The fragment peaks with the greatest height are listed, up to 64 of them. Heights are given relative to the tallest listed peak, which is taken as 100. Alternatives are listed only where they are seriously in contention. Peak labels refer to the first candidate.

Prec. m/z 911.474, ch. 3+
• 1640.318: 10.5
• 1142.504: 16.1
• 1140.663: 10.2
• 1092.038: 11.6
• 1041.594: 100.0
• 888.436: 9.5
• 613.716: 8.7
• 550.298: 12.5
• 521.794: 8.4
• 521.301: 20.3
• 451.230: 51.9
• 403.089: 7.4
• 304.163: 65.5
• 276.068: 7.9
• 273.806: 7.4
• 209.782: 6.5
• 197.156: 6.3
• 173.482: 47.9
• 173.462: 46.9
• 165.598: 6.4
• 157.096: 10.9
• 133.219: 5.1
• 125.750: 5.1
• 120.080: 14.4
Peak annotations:
mz,ion
1041.59,y10
521.30,y10^2
1140.66,y11
157.10,b1
304.16,b2
451.23,b3
550.30,b4
120.08,Imm-F
Best match: (+43.01)-IFFVPAAGGTEAMEQVPGAQTSIVLR, probability 40%

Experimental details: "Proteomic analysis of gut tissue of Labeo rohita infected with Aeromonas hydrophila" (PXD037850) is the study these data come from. Sample from Labeo rohita. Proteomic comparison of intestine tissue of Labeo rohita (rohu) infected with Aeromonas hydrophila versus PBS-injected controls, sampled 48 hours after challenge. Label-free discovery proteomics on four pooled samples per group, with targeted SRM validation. The protein sample was treated with trypsin for digestion. Instrument: Orbitrap Fusion (fragmentation by HCD).